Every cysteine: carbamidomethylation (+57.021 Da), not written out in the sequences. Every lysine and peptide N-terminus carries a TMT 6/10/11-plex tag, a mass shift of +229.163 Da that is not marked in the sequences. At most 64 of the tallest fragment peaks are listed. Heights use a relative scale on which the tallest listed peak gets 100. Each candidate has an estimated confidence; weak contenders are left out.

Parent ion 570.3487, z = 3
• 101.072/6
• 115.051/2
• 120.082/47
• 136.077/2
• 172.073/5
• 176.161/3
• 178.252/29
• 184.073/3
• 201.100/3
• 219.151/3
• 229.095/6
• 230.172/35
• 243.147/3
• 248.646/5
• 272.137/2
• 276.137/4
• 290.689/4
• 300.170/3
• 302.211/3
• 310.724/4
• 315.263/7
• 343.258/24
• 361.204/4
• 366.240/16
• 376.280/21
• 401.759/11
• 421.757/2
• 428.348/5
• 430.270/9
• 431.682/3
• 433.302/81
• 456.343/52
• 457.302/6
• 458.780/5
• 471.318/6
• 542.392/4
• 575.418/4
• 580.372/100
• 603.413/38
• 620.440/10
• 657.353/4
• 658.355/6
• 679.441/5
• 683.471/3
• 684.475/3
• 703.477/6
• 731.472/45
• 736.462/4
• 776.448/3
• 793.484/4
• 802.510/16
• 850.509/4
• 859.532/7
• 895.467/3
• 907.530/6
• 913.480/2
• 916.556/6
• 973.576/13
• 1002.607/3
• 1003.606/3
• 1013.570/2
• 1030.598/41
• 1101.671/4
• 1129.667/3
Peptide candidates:
- LLFQAGGGGVFGK 99%
Formula: C75[13C]8H131N17[15N]2O19
Calculated mass: 1708.0078 Da
Precursor mass error: +9.6 ppm
Bond coverage: 12 of 12
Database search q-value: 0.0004
Protein match: TIGR00375 family protein (Dhaf_3463, B8FQ20)
Taxon: Desulfitobacterium hafniense
Precursor neutral mass: 1708.024 Da
Peak identities:
- 101.072: Q immonium
- 115.051: GG internal
- 120.082: F immonium
- 172.073: GGG internal
- 229.095: GGGG internal
- 230.172: tag ion
- 276.137: FQ internal
- 290.689: y3²⁺
- 315.263: a1
- 343.258: b1
- 376.280: y1
- 428.348: a2
- 433.302: y2
- 456.343: b2
- 575.418: a3
- 580.372: y3
- 603.413: b3
- 679.441: y4
- 703.477: a4
- 731.472: b4
- 736.462: y5
- 793.484: y6
- 802.510: b5
- 850.509: y7
- 859.532: b6
- 907.530: y8
- 916.556: b7
- 973.576: b8
- 1002.607: a9
- 1003.606: a9 iso1
- 1013.570: b9-NH3
- 1030.598: b9
- 1101.671: a10
- 1129.667: b10

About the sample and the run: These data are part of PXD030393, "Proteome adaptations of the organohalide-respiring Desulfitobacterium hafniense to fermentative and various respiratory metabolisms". Source organism: Desulfitobacterium hafniense DCB-2. Sample details: strain: DCB-2; material: cells; extract: OFF-Gel peptide fraction; fraction: 12. Digestion enzyme: trypsin. Acquisition: HCD on Orbitrap Fusion Lumos.